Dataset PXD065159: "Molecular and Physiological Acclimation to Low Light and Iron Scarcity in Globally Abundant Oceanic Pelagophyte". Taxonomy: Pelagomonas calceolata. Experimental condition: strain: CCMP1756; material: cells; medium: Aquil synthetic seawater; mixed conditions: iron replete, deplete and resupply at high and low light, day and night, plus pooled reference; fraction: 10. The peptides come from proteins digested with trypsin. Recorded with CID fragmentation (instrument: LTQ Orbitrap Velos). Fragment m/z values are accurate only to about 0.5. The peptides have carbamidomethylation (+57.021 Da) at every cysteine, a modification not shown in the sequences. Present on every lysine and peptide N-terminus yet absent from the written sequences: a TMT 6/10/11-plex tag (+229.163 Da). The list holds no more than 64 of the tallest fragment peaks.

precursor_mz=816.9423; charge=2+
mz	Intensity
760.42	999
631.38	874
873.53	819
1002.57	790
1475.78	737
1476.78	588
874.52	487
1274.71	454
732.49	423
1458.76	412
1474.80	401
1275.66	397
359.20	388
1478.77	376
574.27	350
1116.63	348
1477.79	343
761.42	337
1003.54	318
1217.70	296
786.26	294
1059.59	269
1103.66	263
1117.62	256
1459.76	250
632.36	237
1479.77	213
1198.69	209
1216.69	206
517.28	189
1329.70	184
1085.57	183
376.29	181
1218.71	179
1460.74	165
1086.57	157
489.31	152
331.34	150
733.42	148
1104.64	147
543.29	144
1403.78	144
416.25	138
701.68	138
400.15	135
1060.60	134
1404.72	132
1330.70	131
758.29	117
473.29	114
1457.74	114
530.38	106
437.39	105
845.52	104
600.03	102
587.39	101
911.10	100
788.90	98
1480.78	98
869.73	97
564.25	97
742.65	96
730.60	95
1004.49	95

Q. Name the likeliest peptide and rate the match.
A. EGTGWLETLLER
Conf.: 99%

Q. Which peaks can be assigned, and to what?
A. 331.34 -> a1, 359.20 -> b1, 400.15 -> y3-NH3, 416.25 -> b2, 437.39 -> y7²⁺, 489.31 -> a3, 517.28 -> b3, 530.38 -> y4, 574.27 -> b4, 631.38 -> y5, 632.36 -> y5 M+1, 760.42 -> y6 or b5, 845.52 -> a6, 873.53 -> y7, 874.52 -> y7 M+1, 1002.57 -> b7, 1003.54 -> b7 M+1, 1059.59 -> y8, 1060.60 -> y8 M+1, 1085.57 -> b8-H2O, 1086.57 -> b8-H2O M+1, 1103.66 -> b8, 1104.64 -> b8 M+1, 1116.63 -> y9, 1117.62 -> y9 M+1, 1198.69 -> b9-H2O, 1216.69 -> b9, 1217.70 -> y10, 1218.71 -> y10 M+1, 1274.71 -> y11, 1275.66 -> y11 M+1, 1329.70 -> b10, 1330.70 -> b10 M+1, 1458.76 -> b11, 1459.76 -> b11 M+1

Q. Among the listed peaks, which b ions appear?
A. b1, b2, b3, b4, b7, b8, b9, b10 and b11.

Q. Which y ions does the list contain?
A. y4, y5, y7, y8, y9, y10 and y11.

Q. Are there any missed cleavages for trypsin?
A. No, none.